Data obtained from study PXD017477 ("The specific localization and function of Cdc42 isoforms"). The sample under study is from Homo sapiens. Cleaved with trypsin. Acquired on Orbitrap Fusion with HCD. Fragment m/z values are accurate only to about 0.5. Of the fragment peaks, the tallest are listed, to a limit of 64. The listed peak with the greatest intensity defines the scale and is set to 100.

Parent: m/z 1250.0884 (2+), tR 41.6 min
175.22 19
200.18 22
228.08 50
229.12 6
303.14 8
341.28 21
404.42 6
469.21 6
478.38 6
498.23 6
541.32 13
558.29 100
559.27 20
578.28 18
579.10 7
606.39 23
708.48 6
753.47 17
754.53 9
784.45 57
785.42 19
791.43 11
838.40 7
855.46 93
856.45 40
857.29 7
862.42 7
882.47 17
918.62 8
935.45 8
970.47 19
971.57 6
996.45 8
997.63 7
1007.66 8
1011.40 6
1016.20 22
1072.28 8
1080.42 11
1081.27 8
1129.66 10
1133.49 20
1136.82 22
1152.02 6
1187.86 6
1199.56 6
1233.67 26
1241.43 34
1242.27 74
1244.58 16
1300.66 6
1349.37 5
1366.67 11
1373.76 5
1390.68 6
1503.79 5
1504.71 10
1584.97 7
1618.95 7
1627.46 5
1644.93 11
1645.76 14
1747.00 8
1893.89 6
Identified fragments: 175.22 [y1], 200.18 [a2], 228.08 [b2], 303.14 [y2], 341.28 [b3], 404.42 [y3], 469.21 [b4], 541.32 [y5-NH3], 558.29 [y5], 559.27 [y5 13C], 578.28 [a5], 606.39 [b5], 753.47 [b6], 754.53 [b6 13C], 784.45 [y7], 785.42 [y7 13C], 838.40 [y8-NH3], 855.46 [y8], 856.45 [y8 13C], 882.47 [b7], 970.47 [y9], 971.57 [y9 13C], 996.45 [b8], 1016.20 [y17++], 1080.42 [y18++], 1133.49 [y10], 1136.82 [y19++], 1241.43 [p-H2O++], 1244.58 [y11-NH3], 1366.67 [b11], 1503.79 [y13], 1644.93 [b13], 1893.89 [y16]
Likeliest peptide: NIIQHFENNQQYDAPEPGTQR (99%)
Modifications: none | Formula: C107H159N33O37 | Theoretical neutral mass: 2498.1575 Da | Mass error: +1.9 ppm | Matched intensity: 71% | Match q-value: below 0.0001 | Protein match: Rho guanine nucleotide exchange factor 11 (ARHGEF11, O15085) | Residues: 567-587 | Species: Homo sapiens | Observed mass: 2498.162 Da